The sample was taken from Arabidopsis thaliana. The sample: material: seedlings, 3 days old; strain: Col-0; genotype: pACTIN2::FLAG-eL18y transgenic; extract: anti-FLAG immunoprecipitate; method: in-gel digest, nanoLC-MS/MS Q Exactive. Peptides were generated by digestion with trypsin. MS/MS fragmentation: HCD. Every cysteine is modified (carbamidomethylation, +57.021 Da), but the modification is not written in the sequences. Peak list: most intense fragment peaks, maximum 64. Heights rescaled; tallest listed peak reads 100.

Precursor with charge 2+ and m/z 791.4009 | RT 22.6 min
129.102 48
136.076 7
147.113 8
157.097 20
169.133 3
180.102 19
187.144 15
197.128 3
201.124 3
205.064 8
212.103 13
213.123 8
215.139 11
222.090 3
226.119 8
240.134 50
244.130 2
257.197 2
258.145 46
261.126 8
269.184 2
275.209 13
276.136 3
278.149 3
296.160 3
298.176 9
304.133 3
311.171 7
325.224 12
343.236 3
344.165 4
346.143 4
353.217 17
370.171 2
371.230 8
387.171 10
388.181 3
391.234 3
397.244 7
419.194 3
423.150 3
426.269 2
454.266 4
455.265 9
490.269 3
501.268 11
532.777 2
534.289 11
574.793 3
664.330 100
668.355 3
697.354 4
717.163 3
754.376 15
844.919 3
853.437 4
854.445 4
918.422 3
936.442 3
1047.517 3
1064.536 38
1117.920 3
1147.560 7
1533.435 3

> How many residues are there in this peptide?
Number of residues: 15.

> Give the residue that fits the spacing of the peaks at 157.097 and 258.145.
That is a gap of 101.048, so it matches threonine (T) (residue mass 101.048).

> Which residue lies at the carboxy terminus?
Lysine (K)

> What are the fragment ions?
129.102 -> a2; 136.076 -> imm. Y; 147.113 -> y1; 157.097 -> b2; 187.144 -> internal-TL-CO; 197.128 -> internal-TL-H2O; 201.124 -> internal-VT; 212.103 -> internal-PN; 215.139 -> internal-TL; 240.134 -> b3-H2O; 244.130 -> internal-DK; 257.197 -> y2-H2O; 258.145 -> b3; 261.126 -> internal-LM(+15.99); 275.209 -> y2; 311.171 -> internal-PNV; 343.236 -> a4; 353.217 -> b4-H2O; 371.230 -> b4; 388.181 -> internal-GSDK; 423.150 -> internal-YGSD; 454.266 -> b5-CH4SO; 532.777 -> y10²⁺; 534.289 -> y5; 697.354 -> y6; 754.376 -> y7; 853.437 -> y8; 854.445 -> y8+i; 1047.517 -> y10-NH3; 1064.536 -> y10

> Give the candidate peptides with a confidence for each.
GVTLM(+15.99)PNVGYGSDKK
Assignment confidence: 99%

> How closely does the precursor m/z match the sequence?
Compared with the calculated m/z (791.4007), the error amounts to +0.3 ppm.

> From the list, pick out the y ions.
y1, y2, y5, y6, y7, y8 and y10.

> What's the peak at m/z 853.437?
For m/z 853.437, the assignment is y8: the last 8 residues (VGYGSDKK), charge 1+.

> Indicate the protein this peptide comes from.
Large ribosomal subunit protein eL32y (RPL32B, Q9FHG2), residues 49 to 63 (other genes whose proteins hold it: 1).